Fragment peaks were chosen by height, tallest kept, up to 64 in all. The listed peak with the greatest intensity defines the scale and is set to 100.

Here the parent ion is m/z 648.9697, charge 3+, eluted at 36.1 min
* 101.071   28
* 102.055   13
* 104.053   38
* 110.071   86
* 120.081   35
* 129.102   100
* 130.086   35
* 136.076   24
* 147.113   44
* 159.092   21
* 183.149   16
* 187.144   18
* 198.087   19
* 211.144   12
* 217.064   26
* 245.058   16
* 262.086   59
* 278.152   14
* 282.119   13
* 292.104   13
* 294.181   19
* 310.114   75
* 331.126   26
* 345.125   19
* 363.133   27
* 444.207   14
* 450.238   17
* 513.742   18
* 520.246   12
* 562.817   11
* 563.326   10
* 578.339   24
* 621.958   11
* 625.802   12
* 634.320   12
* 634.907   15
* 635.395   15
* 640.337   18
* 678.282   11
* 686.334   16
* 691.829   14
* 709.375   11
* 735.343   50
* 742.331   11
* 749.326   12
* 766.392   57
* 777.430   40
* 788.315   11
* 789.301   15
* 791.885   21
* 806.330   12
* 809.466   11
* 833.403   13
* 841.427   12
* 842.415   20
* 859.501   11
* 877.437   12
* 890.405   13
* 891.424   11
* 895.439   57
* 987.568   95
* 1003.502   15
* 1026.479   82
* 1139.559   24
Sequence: M[+15.9949]NTISDQIMEGMKTAMK (very strong, 99%)
Modified residues: oxidation on M1
Calculated monoisotopic mass: 1943.8825 Da
Error: +2.5 ppm
Intensity explained: 58%
Cleavages seen: 14 of 16
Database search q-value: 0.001
Protein match: GatB/YqeY domain protein (Amuc_0067, B2ULC3)
Protein's organism: Akkermansia muciniphila
Order taken from the database: M1-N2, T14-A15
Labelled peaks: 147.113 -> y1, 278.152 -> y2, 450.238 -> y4, 578.339 -> y5, 709.375 -> y6, 766.392 -> y7, 895.439 -> y8, 1026.479 -> y9, 513.742 -> y9++, 1139.559 -> y10, 634.320 -> y11++, 691.829 -> y12++, 735.343 -> y13++, 791.885 -> y14++, 842.415 -> y15++, 262.086 -> b2, 363.133 -> b3, 678.282 -> b6, 806.330 -> b7, 129.102 -> y1-H2O, 130.086 -> y1-NH3, 877.437 -> y8-H2O, 625.802 -> y11-NH3++, 833.403 -> y15-H2O++, 198.087 -> b2-CH4SO, 245.058 -> b2-NH3, 345.125 -> b3-H2O, 788.315 -> b7-H2O, 789.301 -> b7-NH3, 331.126 -> internal SDQ, 444.207 -> internal ISDQ, 101.071 -> immonium Q, 102.055 -> immonium E, 104.053 -> immonium M

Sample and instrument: The sample was obtained from Akkermansia muciniphila ATCC BAA-835. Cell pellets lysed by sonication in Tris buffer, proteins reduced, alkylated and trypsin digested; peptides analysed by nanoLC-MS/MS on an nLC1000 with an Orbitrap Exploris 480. Recorded for this sample: strain: MucT (ATCC BAA-835); material: cells; medium: basal medium; treatment: vehicle control; time: 21 h. Protein digestion was performed with trypsin. Acquisition details: instrument Orbitrap Exploris 480, fragmentation HCD.